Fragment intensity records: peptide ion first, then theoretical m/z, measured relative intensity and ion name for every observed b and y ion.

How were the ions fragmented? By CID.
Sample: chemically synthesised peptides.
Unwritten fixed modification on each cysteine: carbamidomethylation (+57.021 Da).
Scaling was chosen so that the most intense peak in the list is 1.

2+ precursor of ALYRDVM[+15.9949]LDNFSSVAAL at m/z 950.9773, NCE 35
| 274.1761 | 0.004 | y3;
| 348.1918 | 0.001 | b3;
| 373.2445 | 0.021 | y4;
| 460.2766 | 0.020 | y5;
| 504.2929 | 0.038 | b4;
| 547.2710 | 0.026 | b9^2;
| 547.3086 | 0.026 | y6;
| 604.2924 | 0.029 | b10^2;
| 619.3198 | 0.024 | b5;
| 677.8267 | 0.109 | b11^2;
| 694.3770 | 0.022 | y7;
| 718.3882 | 0.103 | b6;
| 721.3427 | 0.100 | b12^2;
| 764.8586 | 0.063 | b13^2;
| 777.3851 | 0.009 | y14^2;
| 808.4199 | 0.039 | y8;
| 814.3929 | 0.116 | b14^2;
| 849.9114 | 0.797 | b15^2;
| 858.9167 | 0.060 | y15^2;
| 865.4236 | 0.105 | b7;
| 885.4300 | 1.000 | b16^2;
| 915.4587 | 0.042 | y16^2;
| 923.4469 | 0.124 | y9;
| 978.5077 | 0.132 | b8;
| 1036.5310 | 0.045 | y10;
| 1093.5347 | 0.129 | b9;
| 1183.5664 | 0.032 | y11;
| 1207.5776 | 0.085 | b10;
| 1282.6348 | 0.010 | y12;
| 1354.6460 | 0.156 | b11;
| 1397.6617 | 0.019 | y13;
| 1441.6780 | 0.075 | b12;
| 1528.7101 | 0.056 | b13;
| 1553.7628 | 0.006 | y14;
| 1627.7784 | 0.074 | b14;
| 1698.8156 | 0.003 | b15;
| 1716.8262 | 0.001 | y15;
| 1769.8527 | 0.001 | b16

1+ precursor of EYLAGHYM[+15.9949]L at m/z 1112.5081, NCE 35
| 406.1973 | 0.003 | b3;
| 442.2006 | 0.028 | y3;
| 477.2344 | 0.003 | b4;
| 534.2559 | 0.013 | b5;
| 579.2595 | 0.165 | y4;
| 636.2810 | 0.331 | y5;
| 671.3148 | 0.613 | b6;
| 707.3181 | 0.455 | y6;
| 820.4022 | 0.235 | y7;
| 834.3781 | 1.000 | b7;
| 981.4135 | 0.412 | b8;
| 983.4655 | 0.068 | y8

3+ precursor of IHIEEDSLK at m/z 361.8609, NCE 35
| 126.0788 | 0.001 | b2^2;
| 147.1128 | 0.129 | y1;
| 174.1181 | 0.068 | y3^2;
| 182.6208 | 0.006 | b3^2;
| 231.6316 | 0.199 | y4^2;
| 247.1421 | 0.521 | b4^2;
| 251.1503 | 0.354 | b2;
| 260.1969 | 0.188 | y2;
| 296.1529 | 0.066 | y5^2;
| 311.6634 | 0.594 | b5^2;
| 347.2289 | 0.777 | y3;
| 364.2343 | 0.117 | b3;
| 369.1768 | 0.300 | b6^2;
| 412.6929 | 0.159 | b7^2;
| 417.2162 | 0.155 | y7^2;
| 462.2558 | 1.000 | y4;
| 469.2349 | 0.046 | b8^2;
| 485.7456 | 0.090 | y8^2;
| 493.2769 | 0.596 | b4;
| 591.2985 | 0.289 | y5;
| 622.3195 | 0.202 | b5;
| 720.3410 | 0.011 | y6;
| 737.3464 | 0.040 | b6;
| 824.3785 | 0.017 | b7